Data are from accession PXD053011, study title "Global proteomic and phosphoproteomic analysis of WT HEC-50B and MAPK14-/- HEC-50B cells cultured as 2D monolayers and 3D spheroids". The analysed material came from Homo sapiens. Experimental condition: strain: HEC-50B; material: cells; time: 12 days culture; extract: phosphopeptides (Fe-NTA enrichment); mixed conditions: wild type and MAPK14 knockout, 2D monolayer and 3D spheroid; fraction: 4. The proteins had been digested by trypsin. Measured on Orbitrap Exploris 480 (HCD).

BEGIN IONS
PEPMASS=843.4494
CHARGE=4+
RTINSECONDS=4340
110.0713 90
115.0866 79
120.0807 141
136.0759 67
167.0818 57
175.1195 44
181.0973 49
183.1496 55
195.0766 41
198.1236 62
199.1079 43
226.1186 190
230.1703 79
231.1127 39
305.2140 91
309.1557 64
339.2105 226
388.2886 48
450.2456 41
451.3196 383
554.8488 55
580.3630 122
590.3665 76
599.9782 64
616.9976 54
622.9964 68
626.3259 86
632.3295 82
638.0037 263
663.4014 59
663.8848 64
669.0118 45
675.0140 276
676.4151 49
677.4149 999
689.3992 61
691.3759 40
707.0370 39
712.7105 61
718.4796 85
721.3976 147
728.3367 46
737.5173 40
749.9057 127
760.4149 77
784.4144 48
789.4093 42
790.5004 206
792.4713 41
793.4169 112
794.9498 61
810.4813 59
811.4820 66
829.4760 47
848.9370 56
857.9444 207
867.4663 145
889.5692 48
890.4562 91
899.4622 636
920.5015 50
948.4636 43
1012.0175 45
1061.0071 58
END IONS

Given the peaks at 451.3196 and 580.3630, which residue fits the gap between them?
Between the peaks lies a gap of 129.0434, matching glutamate (E), for which the residue mass is 129.0426.

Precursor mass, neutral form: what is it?
It is 3369.768 Da, since (m/z − 1.00728) × 4 gives that value.

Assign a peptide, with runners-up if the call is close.
(+304.21)-K(+304.21)IEEAM(+15.99)DGSET(+79.97)PQLFTVLPEK(+304.21)
Match probability: 0.85
Other contenders: (+304.21)-K(+304.21)IEEAM(+15.99)DGS(+79.97)ETPQLFTVLPEK(+304.21), probability 0.15
Localization is not certain.

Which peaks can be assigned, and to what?
immonium F at 120.08, internal PQ-CO at 198.12, internal PQ at 226.12, intact tag at 305.21, y3^2 at 339.21, y1 at 451.32, b4^2 at 554.85, y2 at 580.36, b5^2 at 590.37, b6^2 at 663.88, y3 at 677.41, b7^2 at 721.40, b1 at 737.52, b8^2 at 749.91, b9-H2O^2 at 784.41, y4 at 790.50, b9^2 at 793.42, b10-H2O^2 at 848.94, b10^2 at 857.94, y5 at 889.57, b11-H3PO4^2 at 899.46, b13-H3PO4^2 at 1012.02, b13^2 at 1061.01

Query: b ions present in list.
b1, b4, b5, b6, b7, b8, b9, b10 and b13.

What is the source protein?
Splicing factor 3B subunit 2 (SF3B2, Q13435), residues 770 to 790.

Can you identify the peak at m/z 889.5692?
m/z 889.5692: y5, the last 5 residues (VLPEK), charge 1+.

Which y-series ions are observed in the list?
y1, y2, y3, y4 and y5.